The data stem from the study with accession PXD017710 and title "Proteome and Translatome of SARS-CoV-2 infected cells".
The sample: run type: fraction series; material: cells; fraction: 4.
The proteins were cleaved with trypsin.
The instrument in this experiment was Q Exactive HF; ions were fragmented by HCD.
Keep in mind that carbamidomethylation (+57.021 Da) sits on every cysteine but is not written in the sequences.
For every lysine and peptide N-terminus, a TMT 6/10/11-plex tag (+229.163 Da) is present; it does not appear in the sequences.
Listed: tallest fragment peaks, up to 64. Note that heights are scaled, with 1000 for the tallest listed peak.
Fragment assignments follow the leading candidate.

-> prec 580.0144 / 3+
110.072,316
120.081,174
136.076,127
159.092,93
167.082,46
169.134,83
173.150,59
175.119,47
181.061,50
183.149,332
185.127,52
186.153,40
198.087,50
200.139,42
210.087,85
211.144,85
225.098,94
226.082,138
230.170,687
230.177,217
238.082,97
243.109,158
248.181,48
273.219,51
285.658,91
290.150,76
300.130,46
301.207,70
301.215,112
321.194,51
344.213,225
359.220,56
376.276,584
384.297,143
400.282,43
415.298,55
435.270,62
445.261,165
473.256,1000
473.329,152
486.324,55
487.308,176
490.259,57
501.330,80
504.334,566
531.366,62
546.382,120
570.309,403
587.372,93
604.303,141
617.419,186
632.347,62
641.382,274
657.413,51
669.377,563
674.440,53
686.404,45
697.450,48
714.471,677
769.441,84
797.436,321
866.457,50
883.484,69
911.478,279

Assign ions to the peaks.
376.276 [y(1)] | 504.334 [y(2)] | 617.419 [y(3)] | 714.471 [y(4)] | 344.213 [b(1)] | 473.256 [b(2)] | 570.309 [b(3)] | 669.377 [b(4)] | 797.436 [b(5)] | 911.478 [b(6)] | 486.324 [y(2)-18] | 487.308 [y(2)-17] | 697.450 [y(4)-17] | 445.261 [a(2)] | 641.382 [a(4)] | 769.441 [a(5)] | 883.484 [a(6)] | 183.149 [int. LP-28] | 211.144 [int. LP] | 243.109 [int. QN] | 230.170 [intact tag]

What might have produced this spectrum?
1. NEPVQNLPIQK (0.99)

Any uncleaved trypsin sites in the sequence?
No missed sites.

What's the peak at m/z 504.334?
The identity of the m/z 504.334 peak is y(2): the last 2 residues (QK), charge 1+.

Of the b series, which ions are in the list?
b1, b2, b3, b4, b5 and b6.

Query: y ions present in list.
y1, y2, y3 and y4.